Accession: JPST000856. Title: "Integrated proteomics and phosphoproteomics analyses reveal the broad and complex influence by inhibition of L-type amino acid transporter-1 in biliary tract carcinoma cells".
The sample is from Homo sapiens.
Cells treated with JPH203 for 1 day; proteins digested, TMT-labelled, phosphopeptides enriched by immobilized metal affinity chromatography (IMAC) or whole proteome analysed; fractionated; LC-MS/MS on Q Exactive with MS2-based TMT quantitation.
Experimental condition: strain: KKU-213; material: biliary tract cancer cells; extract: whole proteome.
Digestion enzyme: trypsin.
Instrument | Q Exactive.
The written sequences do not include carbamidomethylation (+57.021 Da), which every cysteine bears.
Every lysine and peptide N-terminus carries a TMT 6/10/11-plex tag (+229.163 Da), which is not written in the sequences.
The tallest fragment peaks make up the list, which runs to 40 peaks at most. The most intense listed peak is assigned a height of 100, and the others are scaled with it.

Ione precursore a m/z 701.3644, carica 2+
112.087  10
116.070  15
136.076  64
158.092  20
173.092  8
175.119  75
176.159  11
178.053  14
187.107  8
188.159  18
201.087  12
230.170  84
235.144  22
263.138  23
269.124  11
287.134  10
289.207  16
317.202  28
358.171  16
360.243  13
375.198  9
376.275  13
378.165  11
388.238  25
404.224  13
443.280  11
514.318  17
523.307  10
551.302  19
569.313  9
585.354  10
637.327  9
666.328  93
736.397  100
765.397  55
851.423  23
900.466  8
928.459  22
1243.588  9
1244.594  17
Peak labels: {"736.40": "y(6)", "666.33": "b(4)", "230.17": "tag ion", "175.12": "y(1)", "136.08": "Y immonium", "765.40": "b(5)", "317.20": "b(1)", "388.24": "b(2)", "851.42": "y(7)", "263.14": "internal VY", "928.46": "b(6)", "235.14": "internal VY-CO", "158.09": "y(1)-NH3", "551.30": "b(3)", "358.17": "y(3)-NH3", "289.21": "a(1)", "360.24": "a(2)", "201.09": "internal AE", "378.17": "internal YN(deam)V", "523.31": "a(3)", "287.13": "y(2)-NH3", "112.09": "R-NH3 immonium", "375.20": "y(3)", "637.33": "y(5)", "900.47": "a(6)", "173.09": "internal AE-CO"}
Proposed peptide: SAYN(deam)VYVAER
Chance of being right: 0.99
Formula: C60[13C]4H97N14[15N]O20
Calculated mass: 1400.7139 Da
Matched intensity: 82%
Observed mass: 1400.714 Da
Residues whose order the peaks leave open: A8-E9